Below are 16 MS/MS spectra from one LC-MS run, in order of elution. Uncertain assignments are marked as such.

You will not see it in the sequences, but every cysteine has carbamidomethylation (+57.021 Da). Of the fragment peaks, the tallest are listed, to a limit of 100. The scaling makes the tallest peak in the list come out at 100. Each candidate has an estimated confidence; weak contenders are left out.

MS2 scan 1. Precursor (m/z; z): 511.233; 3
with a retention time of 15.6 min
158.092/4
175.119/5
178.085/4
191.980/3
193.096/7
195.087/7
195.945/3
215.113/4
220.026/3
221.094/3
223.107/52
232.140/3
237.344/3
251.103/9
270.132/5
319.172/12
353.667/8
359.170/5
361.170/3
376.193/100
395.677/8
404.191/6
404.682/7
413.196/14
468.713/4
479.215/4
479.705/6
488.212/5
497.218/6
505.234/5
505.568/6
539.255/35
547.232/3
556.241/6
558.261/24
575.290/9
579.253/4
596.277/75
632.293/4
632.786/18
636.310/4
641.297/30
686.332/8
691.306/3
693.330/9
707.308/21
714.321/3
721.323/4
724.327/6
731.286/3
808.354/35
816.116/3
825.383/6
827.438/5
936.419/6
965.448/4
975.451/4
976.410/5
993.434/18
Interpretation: [Acetyl]-PVWGGGNKCGACAR
Match confidence: low
Not ruled out: none in contention
Measured neutral mass: 1530.677 Da
Fragment ions: b6 at 596.277; b5 at 539.255; y9 at 993.434; y3-NH3(2+) at 195.087; y8 at 936.419; y9(2+) at 497.218; p-NH3(3+) at 505.568; y9-NH3 at 976.410; p-H2O(3+) at 505.234; y1 at 175.119; y1-NH3 at 158.092; y8(2+) at 468.713

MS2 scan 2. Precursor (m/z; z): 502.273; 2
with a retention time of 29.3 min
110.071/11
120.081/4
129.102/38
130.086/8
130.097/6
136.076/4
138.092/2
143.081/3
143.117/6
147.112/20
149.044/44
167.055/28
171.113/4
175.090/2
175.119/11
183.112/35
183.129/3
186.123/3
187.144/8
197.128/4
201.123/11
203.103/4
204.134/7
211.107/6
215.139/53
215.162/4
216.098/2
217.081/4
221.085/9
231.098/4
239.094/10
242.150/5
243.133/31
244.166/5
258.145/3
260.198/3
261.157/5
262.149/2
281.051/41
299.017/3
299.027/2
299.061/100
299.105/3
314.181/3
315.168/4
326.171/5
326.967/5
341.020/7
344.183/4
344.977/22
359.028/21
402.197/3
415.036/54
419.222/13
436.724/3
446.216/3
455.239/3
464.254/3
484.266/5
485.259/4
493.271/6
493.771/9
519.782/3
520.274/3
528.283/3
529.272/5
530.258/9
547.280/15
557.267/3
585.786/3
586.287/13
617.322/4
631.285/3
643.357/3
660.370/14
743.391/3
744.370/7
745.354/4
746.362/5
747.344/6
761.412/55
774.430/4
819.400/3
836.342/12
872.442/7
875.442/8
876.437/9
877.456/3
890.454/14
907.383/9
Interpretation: LETLQSQGK
Match confidence: very high
Not ruled out: none in contention
Modifications: none
Monoisotopic mass: 1002.5346 Da
Matched intensity: 34%
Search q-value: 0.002
Measured neutral mass: 1002.531 Da
Fragment ions: y7 at 761.412; a2 at 215.139; y1-H2O at 129.102; b2 at 243.133; y1 at 147.112; y5 at 547.280; y6 at 660.370; y8 at 890.454; y4 at 419.222; y5-NH3 at 530.258; p-NH3(2+) at 493.771; y1-NH3 at 130.086; y2 at 204.134; y8-H2O at 872.442; p-H2O(2+) at 493.271; b3-H2O at 326.171; y5-H2O at 529.272; y3-NH3 at 315.168; b3 at 344.183; y7-H2O at 743.391; y4-NH3 at 402.197; y2-H2O at 186.123; y3-H2O at 314.181; y8-H2O(2+) at 436.724

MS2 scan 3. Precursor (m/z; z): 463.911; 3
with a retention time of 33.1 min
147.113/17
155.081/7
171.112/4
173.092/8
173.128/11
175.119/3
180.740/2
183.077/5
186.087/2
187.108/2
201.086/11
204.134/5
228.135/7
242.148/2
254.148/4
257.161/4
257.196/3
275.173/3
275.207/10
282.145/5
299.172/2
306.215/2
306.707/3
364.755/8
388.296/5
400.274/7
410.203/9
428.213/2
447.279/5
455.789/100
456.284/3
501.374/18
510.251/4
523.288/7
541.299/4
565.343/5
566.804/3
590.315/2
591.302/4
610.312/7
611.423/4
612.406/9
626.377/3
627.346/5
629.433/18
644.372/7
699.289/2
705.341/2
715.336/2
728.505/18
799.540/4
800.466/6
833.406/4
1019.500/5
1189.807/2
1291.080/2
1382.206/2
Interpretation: AVSISVQDKEGEK
Match confidence: high
Not ruled out: none in contention
Modifications: none
Monoisotopic mass: 1388.7147 Da
Matched intensity: 11%
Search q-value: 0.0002
Measured neutral mass: 1388.711 Da
Fragment ions: y1 at 147.113; y11(2+) at 610.312; y9 at 1019.500; y9(2+) at 510.251; b2 at 171.112; y7 at 833.406; y6 at 705.341; y5 at 590.315
Likely co-fragmented peptide: EAVQLLKK, charge 2, m/z 464.79; its peaks: b2 at 201.086; y2 at 275.207; b4 at 428.213; y4 at 501.374; b5 at 541.299; y5 at 629.433; y6 at 728.505; y7 at 799.540

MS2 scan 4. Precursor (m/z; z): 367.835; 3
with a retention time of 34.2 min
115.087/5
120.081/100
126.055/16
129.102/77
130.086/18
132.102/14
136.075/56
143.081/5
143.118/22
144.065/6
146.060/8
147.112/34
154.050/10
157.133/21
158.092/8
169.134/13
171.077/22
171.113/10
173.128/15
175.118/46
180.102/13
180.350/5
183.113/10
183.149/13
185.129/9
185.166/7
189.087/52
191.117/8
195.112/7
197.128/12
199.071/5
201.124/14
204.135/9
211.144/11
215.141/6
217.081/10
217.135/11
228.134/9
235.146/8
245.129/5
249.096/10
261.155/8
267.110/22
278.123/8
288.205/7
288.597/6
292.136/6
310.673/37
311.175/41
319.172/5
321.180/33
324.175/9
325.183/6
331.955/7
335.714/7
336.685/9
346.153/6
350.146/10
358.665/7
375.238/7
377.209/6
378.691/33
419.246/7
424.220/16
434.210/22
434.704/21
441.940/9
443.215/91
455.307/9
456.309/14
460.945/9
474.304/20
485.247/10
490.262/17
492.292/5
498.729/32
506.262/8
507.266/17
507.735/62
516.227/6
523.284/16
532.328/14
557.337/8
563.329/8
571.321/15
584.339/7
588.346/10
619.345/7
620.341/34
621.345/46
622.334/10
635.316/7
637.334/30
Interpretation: SEEDRYFR
Match confidence: very high
Not ruled out: none in contention
Modifications: none
Monoisotopic mass: 1100.4887 Da
Matched intensity: 36%
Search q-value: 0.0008
Organism: Cricetulus griseus
Measured neutral mass: 1100.483 Da
Fragment ions: Imm-F at 120.081; y6(2+) at 443.215; y7(2+) at 507.735; Imm-Y at 136.075; a2 at 189.087; y1 at 175.118; y4(2+) at 321.180; y5(2+) at 378.691; y7-H2O(2+) at 498.729; y6-H2O(2+) at 434.210; y6-NH3(2+) at 434.704; y3 at 485.247; b2 at 217.081; y1-NH3 at 158.092; b2-H2O at 199.071

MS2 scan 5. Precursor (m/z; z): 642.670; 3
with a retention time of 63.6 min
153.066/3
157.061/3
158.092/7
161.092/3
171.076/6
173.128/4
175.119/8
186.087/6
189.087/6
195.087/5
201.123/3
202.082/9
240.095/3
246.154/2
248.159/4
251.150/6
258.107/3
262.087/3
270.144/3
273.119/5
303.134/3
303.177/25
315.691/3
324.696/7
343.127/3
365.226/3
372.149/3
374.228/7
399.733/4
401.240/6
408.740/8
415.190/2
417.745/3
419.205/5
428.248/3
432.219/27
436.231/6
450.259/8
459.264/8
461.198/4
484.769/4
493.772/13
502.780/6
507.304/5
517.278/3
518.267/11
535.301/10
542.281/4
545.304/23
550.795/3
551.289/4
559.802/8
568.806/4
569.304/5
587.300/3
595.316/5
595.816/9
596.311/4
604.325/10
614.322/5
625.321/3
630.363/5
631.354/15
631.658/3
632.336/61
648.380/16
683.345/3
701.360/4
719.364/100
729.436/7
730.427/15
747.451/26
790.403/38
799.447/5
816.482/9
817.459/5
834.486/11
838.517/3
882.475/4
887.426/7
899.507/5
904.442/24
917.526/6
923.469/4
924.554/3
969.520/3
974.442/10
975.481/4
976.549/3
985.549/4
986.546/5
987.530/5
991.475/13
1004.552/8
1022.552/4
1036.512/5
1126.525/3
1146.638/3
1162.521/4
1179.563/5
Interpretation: QGIHVLVSTSNASSLEGAR
Match confidence: very high
Not ruled out: none in contention
Modifications: none
Monoisotopic mass: 1924.9967 Da
Matched intensity: 82%
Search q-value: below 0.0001
Measured neutral mass: 1924.988 Da
Fragment ions: y7 at 719.364; y6 at 632.336; y8 at 790.403; y4 at 432.219; b7 at 747.451; y3 at 303.177; y9 at 904.442; y5 at 545.304; b6 at 648.380; b7-NH3 at 730.427; b6-NH3 at 631.354; y10 at 991.475; b8 at 834.486; b5-NH3 at 518.267; b12(2+) at 604.325; b5 at 535.301; y10-NH3 at 974.442; b12-NH3(2+) at 595.816; b8-H2O at 816.482; SN internal at 202.082; b9-H2O(2+) at 459.264; b10-H2O at 1004.552; b11-H2O(2+) at 559.802; y1 at 175.119; b8-H2O(2+) at 408.740; b7(2+) at 374.228; y9-NH3 at 887.426; a2 at 158.092; b6(2+) at 324.696; b7-H2O at 729.436; IH internal at 251.150; b10-H2O(2+) at 502.780; ST internal at 189.087; b2 at 186.087; ST-H2O internal at 171.076; LVST internal at 401.240; b4 at 436.231; b9-H2O at 917.526; b4-NH3 at 419.205; SNA internal at 273.119; b12-H2O(2+) at 595.316; y12 at 1179.563; a5 at 507.304; y6-H2O at 614.322; b6-H2O at 630.363; b11(2+) isotope at 569.304; b8-NH3 at 817.459; b10 at 1022.552; y7-H2O at 701.360; b11(2+) at 568.806; SL-CO internal at 173.128; y12-NH3 at 1162.521; EGA internal at 258.107; b6-H2O(2+) at 315.691; SL internal at 201.123; ST-CO internal at 161.092; b7-H2O(2+) at 365.226; b8(2+) at 417.745; EGA-H2O internal at 240.095; y2 at 246.154; y4-NH3 at 415.190

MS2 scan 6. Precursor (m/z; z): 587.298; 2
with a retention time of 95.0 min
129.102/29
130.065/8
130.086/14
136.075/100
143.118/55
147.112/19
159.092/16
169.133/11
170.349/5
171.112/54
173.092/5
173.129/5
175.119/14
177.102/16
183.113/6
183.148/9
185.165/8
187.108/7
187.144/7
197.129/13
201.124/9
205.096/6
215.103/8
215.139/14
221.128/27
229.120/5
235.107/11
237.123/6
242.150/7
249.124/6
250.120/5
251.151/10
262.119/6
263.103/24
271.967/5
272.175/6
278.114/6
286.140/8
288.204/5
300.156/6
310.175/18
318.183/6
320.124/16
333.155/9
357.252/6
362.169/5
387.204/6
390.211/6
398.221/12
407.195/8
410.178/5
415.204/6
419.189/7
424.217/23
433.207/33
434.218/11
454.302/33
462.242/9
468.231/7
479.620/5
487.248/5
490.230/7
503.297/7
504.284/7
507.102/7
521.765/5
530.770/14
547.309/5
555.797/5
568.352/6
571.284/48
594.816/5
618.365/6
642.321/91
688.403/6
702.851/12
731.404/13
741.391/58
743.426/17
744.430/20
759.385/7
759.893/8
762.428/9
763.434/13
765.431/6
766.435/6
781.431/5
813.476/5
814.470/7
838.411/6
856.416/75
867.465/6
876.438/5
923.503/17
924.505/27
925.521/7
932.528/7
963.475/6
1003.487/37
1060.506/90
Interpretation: LGFDVAFNYK
Match confidence: very high
Not ruled out: none in contention
Modifications: none
Monoisotopic mass: 1172.5866 Da
Matched intensity: 60%
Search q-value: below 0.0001
Measured neutral mass: 1172.581 Da
Fragment ions: Imm-Y at 136.075; y5 at 642.321; y9 at 1060.506; y7 at 856.416; y6 at 741.391; a2 at 143.118; b2 at 171.112; y4 at 571.284; y8 at 1003.487; b4 at 433.207; y1-H2O at 129.102; FD internal at 263.103; y3 at 424.217; y1 at 147.112; y2 at 310.175; GF-CO internal at 177.102; GFD internal at 320.124; y1-NH3 at 130.086; FD-CO internal at 235.107; AFN internal at 333.155; DV internal at 215.103; DVA internal at 286.140; y3-NH3 at 407.195; DV-CO internal at 187.108; GFDV internal at 419.189; b3 at 318.183; FN internal at 262.119; y7-H2O at 838.411; NY internal at 278.114; GF internal at 205.096; NY-CO internal at 250.120; FDV internal at 362.169

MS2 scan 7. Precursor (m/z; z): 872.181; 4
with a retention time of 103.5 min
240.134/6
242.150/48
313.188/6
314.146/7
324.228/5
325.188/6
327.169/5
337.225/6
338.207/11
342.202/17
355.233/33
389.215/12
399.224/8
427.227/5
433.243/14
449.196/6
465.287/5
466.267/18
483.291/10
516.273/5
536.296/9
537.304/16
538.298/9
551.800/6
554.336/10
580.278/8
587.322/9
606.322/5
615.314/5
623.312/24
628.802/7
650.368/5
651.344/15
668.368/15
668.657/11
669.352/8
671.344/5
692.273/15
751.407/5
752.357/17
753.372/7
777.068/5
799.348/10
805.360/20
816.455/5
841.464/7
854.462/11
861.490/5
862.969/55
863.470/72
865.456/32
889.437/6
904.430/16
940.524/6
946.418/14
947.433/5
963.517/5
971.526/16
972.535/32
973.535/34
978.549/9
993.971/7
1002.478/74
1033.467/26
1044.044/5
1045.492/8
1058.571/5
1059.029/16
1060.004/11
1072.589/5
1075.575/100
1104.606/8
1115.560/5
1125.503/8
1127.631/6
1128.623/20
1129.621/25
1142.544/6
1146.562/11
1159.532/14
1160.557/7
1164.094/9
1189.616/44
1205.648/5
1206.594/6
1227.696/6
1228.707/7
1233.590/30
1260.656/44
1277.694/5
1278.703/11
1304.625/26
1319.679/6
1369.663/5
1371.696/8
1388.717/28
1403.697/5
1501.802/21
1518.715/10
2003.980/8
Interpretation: DSENKGPAFVNPLIPENAEEEELFKQGELNK
Match confidence: high
Not ruled out: none in contention
Modifications: none
Monoisotopic mass: 3484.6998 Da
Matched intensity: 15%
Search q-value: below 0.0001
Measured neutral mass: 3484.695 Da
Fragment ions: y17(2+) at 1002.478; y18(2+) at 1059.029; b11 at 1159.532; b9 at 946.418; y17(3+) at 668.657; b8 at 799.348; y20(2+) at 1164.094; b10 at 1045.492; b11(2+) at 580.278; y17 at 2003.980; b12(2+) at 628.802; y17-NH3(2+) at 993.971; y15(2+) at 889.437; y19(2+) at 1115.560; y6-NH3 at 671.344; y7 at 816.455; b13 at 1369.663; y8 at 963.517; y10 at 1205.648
Likely co-fragmented peptide: ILDVASLEVLNECNR, charge 2, m/z 872.94; its peaks: b3 at 342.202; y5 at 692.273; y6 at 805.360; b8 at 841.464; y7 at 904.430; y8 at 1033.467; y10 at 1233.590; y11 at 1304.625; y12 at 1403.697; y13 at 1518.715

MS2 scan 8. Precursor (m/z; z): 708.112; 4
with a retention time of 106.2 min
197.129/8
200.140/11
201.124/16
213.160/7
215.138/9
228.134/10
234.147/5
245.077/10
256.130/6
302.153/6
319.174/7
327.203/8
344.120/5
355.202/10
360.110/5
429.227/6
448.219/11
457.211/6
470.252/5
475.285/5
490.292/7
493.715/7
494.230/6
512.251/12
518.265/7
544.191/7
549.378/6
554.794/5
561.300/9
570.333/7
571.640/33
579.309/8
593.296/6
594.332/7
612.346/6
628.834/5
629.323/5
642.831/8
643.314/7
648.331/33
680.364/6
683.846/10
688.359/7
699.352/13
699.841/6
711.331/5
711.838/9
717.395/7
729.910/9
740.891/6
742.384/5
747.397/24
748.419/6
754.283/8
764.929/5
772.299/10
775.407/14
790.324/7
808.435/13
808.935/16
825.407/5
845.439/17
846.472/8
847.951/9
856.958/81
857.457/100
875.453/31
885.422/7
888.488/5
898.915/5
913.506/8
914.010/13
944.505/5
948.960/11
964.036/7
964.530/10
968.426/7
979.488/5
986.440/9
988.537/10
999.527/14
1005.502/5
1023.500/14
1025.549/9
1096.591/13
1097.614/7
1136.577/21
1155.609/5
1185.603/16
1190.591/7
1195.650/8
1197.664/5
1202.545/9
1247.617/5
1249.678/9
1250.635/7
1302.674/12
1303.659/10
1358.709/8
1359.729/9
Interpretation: EVDEDTTITIPSAVYVAHLYHQISK
Match confidence: very high
Not ruled out: none in contention
Modifications: none
Monoisotopic mass: 2828.4232 Da
Matched intensity: 39%
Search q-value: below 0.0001
Measured neutral mass: 2828.419 Da
Fragment ions: y15(2+) isotope at 857.457; y15(2+) at 856.958; y15(3+) at 571.640; a2 at 201.124; y14(2+) isotope at 808.935; y6 at 775.407; y9 at 1096.591; y16(2+) isotope at 914.010; y14(2+) at 808.435; y17(2+) isotope at 964.530; b7-H2O at 772.299; b9-H2O at 986.440; y8 at 1025.549; y15-H2O(2+) at 847.951; y11 at 1358.709; y16(2+) at 913.506; y10 at 1195.650; b7 at 790.324; y5-H2O at 594.332; y17(2+) at 964.036; PSA internal at 256.130; y5 at 612.346; y4 at 475.285; y13(2+) at 764.929; y7 at 888.488; y2 at 234.147
Likely co-fragmented peptide: FPHPSQLDTLIQVSIESGR, charge 3, m/z 708.71; its peaks: y3 at 319.174; y5 at 561.300; y6 at 648.331; y7 at 747.397; y8 at 875.453; y9 at 988.537; b10 at 1136.577

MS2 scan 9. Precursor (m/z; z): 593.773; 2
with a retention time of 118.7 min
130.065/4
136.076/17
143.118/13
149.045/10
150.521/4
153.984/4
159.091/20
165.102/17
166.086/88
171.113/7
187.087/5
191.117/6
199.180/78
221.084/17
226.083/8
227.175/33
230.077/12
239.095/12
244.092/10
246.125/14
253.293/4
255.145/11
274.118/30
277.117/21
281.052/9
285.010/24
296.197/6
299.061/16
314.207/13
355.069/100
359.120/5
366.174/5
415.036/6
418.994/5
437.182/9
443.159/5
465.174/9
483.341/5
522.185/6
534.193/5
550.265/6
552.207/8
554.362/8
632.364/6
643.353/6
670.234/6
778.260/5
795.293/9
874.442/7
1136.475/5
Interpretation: ICYIESAPSF
Match confidence: high
Not ruled out: none in contention
Modifications: only the fixed ones
Monoisotopic mass: 1185.5376 Da
Matched intensity: 22%
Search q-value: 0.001
Measured neutral mass: 1185.531 Da
Fragment ions: y1 at 166.086; b2 at 274.118; Imm-Y at 136.076; a2 at 246.125; b3 at 437.182; b4 at 550.265

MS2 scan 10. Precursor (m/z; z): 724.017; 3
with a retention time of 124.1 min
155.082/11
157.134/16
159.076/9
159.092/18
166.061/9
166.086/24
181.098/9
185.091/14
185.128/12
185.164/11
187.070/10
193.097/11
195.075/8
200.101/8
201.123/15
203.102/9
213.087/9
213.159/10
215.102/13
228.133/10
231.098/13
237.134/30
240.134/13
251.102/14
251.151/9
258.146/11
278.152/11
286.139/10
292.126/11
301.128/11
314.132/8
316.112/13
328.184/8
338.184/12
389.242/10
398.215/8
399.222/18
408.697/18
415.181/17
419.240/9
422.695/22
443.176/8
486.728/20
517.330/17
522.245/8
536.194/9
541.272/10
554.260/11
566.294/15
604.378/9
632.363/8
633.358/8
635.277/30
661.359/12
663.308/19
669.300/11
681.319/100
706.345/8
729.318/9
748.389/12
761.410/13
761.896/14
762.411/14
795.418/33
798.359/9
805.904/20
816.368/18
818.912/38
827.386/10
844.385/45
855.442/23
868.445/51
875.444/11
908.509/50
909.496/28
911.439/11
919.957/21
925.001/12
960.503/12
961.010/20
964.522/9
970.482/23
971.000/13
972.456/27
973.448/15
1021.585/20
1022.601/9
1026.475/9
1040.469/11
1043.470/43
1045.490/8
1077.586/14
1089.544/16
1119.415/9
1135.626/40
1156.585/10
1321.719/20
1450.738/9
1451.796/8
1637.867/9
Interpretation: ETTEVDLLTKELEDFEMK
Match confidence: high
Not ruled out: none in contention
Modifications: none
Monoisotopic mass: 2169.0399 Da
Matched intensity: 13%
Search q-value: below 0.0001
Measured neutral mass: 2169.029 Da
Fragment ions: y16(2+) at 970.482; y14(2+) at 855.442; y15(2+) at 919.957; y13(2+) at 805.904; b2 at 231.098; y12(2+) at 748.389; y15-NH3(2+) at 911.439; y8 at 1040.469; y5 at 669.300; y4 at 554.260; y2 at 278.152; a2 at 203.102; b2-H2O at 213.087; b3-H2O at 314.132; b4-H2O at 443.176
Likely co-fragmented peptide: VHTVEDYQAIVDAEWNILYDKLEK, charge 4, m/z 723.62; its peaks: b2 at 237.134; b3 at 338.184; y3 at 389.242; b5 at 566.294; y5 at 632.363; b6 at 681.319; b7 at 844.385; y7 at 908.509; y10 at 1321.719

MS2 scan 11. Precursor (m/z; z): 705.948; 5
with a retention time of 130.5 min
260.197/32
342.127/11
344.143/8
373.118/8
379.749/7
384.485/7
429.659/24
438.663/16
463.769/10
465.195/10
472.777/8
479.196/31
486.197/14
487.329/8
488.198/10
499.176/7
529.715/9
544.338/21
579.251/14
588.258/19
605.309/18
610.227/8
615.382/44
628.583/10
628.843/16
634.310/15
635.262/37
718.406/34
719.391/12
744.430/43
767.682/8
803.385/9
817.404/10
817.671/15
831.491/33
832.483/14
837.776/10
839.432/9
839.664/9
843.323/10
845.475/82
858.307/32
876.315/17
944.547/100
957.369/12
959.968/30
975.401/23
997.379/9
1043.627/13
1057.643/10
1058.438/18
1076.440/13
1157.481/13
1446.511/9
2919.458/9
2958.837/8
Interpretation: DGSGDSHPDFPEDADIDLKDVDKILLITEDLK
Match confidence: low
Not ruled out: none in contention
Measured neutral mass: 3524.704 Da
Fragment ions: y8 at 944.547; y6 at 718.406; y7 at 831.491; y2 at 260.197; y5 at 605.309; y9 at 1057.643; y22(3+) at 837.776; b10-H2O at 997.379; y8(2+) at 472.777; b10-H2O(2+) at 499.176

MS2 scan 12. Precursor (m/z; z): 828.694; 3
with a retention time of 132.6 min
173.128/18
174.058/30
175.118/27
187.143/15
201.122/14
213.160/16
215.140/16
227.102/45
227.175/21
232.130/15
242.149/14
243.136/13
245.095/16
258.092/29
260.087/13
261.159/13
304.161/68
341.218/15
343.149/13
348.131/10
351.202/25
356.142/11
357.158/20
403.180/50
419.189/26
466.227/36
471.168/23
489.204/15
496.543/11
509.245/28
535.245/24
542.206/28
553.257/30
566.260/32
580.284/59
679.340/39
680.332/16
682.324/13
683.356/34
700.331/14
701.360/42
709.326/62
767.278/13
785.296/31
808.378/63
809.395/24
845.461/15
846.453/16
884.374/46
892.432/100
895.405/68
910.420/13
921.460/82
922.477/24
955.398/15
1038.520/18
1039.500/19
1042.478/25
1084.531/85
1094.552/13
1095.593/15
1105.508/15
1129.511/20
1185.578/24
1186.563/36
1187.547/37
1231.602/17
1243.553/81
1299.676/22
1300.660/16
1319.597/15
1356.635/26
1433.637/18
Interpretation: [Acetyl]-MAPEEDAGGEVLGGSFWEAGNYR
Match confidence: very high
Not ruled out: none in contention
Modifications: acetylation on the N-terminus
Monoisotopic mass: 2483.0700 Da
Matched intensity: 24%
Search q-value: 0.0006
Organism: Cricetulus griseus
Measured neutral mass: 2483.060 Da
Fragment ions: y11 at 1243.553; y7 at 895.405; y6 at 709.326; y5 at 580.284; b1 at 174.058; y4 at 509.245; PEEDA internal at 542.206; y1 at 175.118; y12 at 1356.635; y8 at 1042.478; PEED internal at 471.168; y9 at 1129.511; b2 at 245.095; PEE internal at 356.142

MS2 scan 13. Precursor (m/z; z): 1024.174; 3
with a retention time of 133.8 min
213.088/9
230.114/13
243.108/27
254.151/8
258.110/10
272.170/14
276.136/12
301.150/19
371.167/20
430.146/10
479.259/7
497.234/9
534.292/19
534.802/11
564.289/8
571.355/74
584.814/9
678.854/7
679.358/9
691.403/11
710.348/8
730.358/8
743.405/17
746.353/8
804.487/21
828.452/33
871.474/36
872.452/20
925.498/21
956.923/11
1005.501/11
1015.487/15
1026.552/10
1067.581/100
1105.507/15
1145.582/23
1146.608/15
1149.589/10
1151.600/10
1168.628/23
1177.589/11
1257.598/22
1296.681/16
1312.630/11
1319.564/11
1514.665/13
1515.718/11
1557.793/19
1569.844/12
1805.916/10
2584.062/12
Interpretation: NGAQPLEDLDGFQELFQTPVGAGDPVTVR
Match confidence: high
Not ruled out: none in contention
Modifications: none
Monoisotopic mass: 3069.5043 Da
Matched intensity: 53%
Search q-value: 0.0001
Measured neutral mass: 3069.500 Da
Fragment ions: y11 at 1067.581; y5 at 571.355; y9 at 871.474; b3 at 243.108; y12 at 1168.628; b12 at 1257.598; b4 at 371.167; y11(2+) at 534.292; y7 at 743.405; y13 at 1296.681; b14 at 1514.665; QT internal at 230.114; FQ internal at 276.136; QE internal at 258.110; y12-NH3 at 1151.600; DP internal at 213.088; y12(2+) at 584.814; PVGAGD internal at 497.234; PVG internal at 254.151; b7 at 710.348; b6-NH3 at 564.289

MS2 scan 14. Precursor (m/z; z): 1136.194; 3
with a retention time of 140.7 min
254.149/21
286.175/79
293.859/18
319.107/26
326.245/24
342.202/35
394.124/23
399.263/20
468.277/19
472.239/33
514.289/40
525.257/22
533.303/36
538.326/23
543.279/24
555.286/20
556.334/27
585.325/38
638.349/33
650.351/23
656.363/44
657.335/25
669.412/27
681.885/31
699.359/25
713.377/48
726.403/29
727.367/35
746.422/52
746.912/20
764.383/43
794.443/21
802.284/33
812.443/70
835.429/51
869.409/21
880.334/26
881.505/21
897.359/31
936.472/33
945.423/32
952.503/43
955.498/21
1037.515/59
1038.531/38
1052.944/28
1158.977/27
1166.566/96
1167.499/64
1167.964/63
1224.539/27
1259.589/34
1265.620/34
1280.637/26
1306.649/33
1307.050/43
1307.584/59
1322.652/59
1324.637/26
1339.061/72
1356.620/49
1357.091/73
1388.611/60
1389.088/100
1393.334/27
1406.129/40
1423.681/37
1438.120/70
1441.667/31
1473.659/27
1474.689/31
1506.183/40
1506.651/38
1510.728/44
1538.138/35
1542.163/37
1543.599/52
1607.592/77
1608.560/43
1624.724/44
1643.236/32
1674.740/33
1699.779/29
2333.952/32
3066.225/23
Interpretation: YDDIENFPLSDLMTEISTGVETTANSSTSLR
Match confidence: high
Not ruled out: none in contention
Modifications: none
Monoisotopic mass: 3405.5770 Da
Matched intensity: 18%
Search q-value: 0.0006
Measured neutral mass: 3405.560 Da
Fragment ions: y11 at 1166.566; y13 at 1322.652; y10 at 1037.515; y8 at 835.429; y15 at 1510.728; y7 at 764.383; y14 at 1423.681; y12 at 1265.620; y9 at 936.472; b7 at 897.359; y27-H2O(2+) at 1441.667; b7-NH3 at 880.334; b3 at 394.124; y6 at 650.351

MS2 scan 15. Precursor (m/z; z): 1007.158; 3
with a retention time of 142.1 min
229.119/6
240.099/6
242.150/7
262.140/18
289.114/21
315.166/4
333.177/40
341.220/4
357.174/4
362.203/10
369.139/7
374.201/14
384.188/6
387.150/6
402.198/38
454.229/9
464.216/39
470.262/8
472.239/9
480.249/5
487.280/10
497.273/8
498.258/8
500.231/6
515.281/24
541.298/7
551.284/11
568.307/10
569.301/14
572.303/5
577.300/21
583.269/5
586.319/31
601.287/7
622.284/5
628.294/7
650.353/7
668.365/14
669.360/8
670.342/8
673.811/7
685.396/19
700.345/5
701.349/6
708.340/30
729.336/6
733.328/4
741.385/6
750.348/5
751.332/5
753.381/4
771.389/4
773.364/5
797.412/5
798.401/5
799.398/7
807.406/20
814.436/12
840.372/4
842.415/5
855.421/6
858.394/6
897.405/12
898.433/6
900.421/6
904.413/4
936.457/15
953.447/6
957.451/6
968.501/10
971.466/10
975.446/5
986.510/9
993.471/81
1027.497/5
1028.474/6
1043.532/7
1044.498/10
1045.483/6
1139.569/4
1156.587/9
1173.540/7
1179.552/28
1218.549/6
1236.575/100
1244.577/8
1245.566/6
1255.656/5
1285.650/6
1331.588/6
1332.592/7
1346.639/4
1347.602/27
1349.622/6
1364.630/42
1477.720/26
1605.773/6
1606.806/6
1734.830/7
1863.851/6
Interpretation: SSNLLAVETAGLEEQLQGWGEVMLMADK
Match confidence: very high
Not ruled out: none in contention
Modifications: none
Monoisotopic mass: 3018.4678 Da
Matched intensity: 68%
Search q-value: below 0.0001
Measured neutral mass: 3018.452 Da
Fragment ions: y11 at 1236.575; y9 at 993.471; y12 at 1364.630; y3 at 333.177; y4 at 464.216; b4 at 402.198; b6 at 586.319; y6 at 708.340; y10 at 1179.552; y12-NH3 at 1347.602; y13 at 1477.720; b5 at 515.281; b3 at 289.114; y5 at 577.300; y7 at 807.406; y2 at 262.140; y8 at 936.457; b7-NH3 at 668.365; a4 at 374.201; b8 at 814.436; b6-H2O at 568.307; b10-H2O at 968.501; y19-NH3(2+) at 1044.498; b10 at 986.510; b5-NH3 at 498.258; b5-H2O at 497.273; y23-NH3(2+) at 1244.577; EEQ-H2O internal at 369.139; y12-H2O(2+) at 673.811; QL internal at 242.150; y15 at 1734.830; b11 at 1043.532; VE internal at 229.119; b13 at 1285.650; EEQ internal at 387.150; y14 at 1605.773; y11-H2O at 1218.549; y16 at 1863.851; b4-H2O at 384.188; LEEQ internal at 500.231; b8-NH3 at 797.412; y3-H2O at 315.166; NLL internal at 341.220

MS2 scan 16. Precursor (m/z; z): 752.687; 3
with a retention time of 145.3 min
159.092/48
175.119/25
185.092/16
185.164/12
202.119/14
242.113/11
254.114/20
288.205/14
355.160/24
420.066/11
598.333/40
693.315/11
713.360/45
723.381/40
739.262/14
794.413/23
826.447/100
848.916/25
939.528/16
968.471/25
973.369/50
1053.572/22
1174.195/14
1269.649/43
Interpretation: [Acetyl]-AACTGGPGSWSENILDYFLR
Match confidence: high
Not ruled out: none in contention
Modifications: acetylation on the N-terminus
Monoisotopic mass: 2255.0317 Da
Matched intensity: 61%
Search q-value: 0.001
Organism: Cricetulus griseus
Measured neutral mass: 2255.039 Da
Fragment ions: y6 at 826.447; Imm-W at 159.092; y5 at 713.360; y10 at 1269.649; y4 at 598.333; y1 at 175.119; y14(2+) at 848.916; y8 at 1053.572; b2 at 185.092; y7 at 939.528; y2 at 288.205; PGS internal at 242.113

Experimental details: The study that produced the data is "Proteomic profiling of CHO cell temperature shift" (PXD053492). Taxonomy: Cricetulus griseus. Experimental condition: strain: CHO-K1 (monoclonal antibody producing); material: cells; medium: SFM-II; treatment: 37 °C (no shift). Digest: trypsin. Fragmentation: HCD; instrument: Orbitrap Eclipse.